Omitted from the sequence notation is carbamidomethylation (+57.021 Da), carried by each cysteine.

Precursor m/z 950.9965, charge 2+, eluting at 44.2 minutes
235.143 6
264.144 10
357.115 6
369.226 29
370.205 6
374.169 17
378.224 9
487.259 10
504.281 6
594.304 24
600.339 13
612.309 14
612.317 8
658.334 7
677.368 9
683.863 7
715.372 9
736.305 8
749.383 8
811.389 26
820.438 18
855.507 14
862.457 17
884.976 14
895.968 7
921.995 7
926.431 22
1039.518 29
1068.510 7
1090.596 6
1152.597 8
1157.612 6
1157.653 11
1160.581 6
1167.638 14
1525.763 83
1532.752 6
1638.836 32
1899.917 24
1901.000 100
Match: VYLPEFLIDGGEQAPPR (90%)
Mods: none
Elemental formula: C88H133N21O26
Bond coverage: 7 of 16
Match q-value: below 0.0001
Protein match: histidine kinase (CCNA_03436, A0A0H3CBK8)
Protein positions: 127-143
Observed mass: 1899.978 Da
Order taken from the database: V1-Y2, P4-F6, G10-A14, P15-R17
Interpreted peaks:
mz,ion
369.23,y3+
811.39,y8+
926.43,y9+
1039.52,y10+
1152.60,y11+
1525.76,y14+
1638.84,y15+
749.38,b6+
862.46,b7+
1090.60,b9+
1532.75,b14+
235.14,a2+
374.17,internal PEF
600.34,internal PEFLI

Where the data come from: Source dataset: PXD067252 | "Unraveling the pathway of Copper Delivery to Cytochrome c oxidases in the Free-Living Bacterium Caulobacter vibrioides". Species: Caulobacter vibrioides NA1000. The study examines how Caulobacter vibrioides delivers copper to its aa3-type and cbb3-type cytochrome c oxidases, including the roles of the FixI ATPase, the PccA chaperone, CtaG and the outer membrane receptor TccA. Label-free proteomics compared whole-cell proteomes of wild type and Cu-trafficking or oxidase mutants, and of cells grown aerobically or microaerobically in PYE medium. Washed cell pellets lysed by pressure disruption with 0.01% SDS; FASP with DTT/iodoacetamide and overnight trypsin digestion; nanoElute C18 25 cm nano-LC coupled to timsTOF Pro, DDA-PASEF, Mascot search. Sample details: strain: NA1000; material: whole cells. The peptides result from digestion with trypsin. Source instrument: timsTOF Pro.